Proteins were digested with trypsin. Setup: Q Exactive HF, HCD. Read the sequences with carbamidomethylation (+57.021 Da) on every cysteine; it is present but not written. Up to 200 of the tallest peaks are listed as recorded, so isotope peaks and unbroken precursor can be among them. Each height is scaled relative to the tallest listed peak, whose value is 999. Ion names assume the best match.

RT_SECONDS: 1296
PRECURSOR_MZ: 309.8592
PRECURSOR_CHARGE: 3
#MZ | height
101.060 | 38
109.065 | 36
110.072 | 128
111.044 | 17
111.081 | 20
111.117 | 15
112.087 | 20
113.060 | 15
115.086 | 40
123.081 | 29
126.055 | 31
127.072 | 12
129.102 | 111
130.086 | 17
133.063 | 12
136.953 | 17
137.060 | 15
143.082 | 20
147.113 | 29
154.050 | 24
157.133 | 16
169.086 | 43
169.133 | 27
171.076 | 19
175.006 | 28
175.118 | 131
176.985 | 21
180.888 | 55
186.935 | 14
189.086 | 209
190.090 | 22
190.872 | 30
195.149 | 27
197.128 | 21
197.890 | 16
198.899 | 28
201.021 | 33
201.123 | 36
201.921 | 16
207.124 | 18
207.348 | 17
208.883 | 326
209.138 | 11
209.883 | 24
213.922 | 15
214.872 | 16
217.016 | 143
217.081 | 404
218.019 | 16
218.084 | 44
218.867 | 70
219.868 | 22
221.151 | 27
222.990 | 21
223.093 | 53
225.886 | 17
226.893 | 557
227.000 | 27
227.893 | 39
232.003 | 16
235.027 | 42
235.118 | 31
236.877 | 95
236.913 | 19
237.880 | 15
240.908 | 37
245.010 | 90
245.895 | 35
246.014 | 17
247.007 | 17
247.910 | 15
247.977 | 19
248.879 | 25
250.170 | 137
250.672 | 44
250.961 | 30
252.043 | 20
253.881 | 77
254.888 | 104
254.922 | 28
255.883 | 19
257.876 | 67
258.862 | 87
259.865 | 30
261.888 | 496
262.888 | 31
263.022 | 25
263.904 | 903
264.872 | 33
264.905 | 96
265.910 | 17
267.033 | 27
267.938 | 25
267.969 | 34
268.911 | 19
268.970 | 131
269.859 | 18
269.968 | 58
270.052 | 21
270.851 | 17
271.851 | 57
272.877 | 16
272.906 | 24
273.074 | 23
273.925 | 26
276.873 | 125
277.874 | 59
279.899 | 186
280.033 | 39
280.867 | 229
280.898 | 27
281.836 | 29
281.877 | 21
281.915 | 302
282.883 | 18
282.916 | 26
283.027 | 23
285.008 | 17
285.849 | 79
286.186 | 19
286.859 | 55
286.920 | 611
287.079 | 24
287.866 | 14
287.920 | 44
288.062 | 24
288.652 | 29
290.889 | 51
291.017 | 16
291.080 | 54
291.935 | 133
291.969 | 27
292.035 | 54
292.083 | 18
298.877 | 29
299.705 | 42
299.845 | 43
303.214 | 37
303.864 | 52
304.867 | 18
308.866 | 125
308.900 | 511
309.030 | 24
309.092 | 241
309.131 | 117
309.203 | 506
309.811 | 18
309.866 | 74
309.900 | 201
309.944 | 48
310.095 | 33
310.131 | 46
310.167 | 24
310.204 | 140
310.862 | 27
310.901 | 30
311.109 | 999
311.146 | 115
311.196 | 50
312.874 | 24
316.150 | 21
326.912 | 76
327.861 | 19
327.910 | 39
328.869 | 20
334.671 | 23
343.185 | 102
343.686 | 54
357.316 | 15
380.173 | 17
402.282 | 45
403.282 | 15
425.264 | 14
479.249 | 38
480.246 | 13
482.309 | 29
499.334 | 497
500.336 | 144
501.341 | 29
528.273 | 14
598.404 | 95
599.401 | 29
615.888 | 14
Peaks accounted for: 112.09 R-NH3 immonium, 175.12 y1, 201.12 b2, 250.17 y4++, 250.67 y4++ isotope, 299.71 y5++, 303.21 y2, 402.28 y3, 403.28 y3 isotope, 482.31 y4-NH3, 499.33 y4, 500.34 y4 isotope, 501.34 y4 2nd isotope, 598.40 y5
Matches:
  ISEVPVKR: 90%
PTMs: none
Chemical formula: C41H74N12O12
Calculated mass: 926.5549 Da
Mass error: +0.9 ppm
Explained intensity: 9%
Cleavages seen: 6 of 7
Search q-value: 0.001
Residues the ladder does not order: I1-S2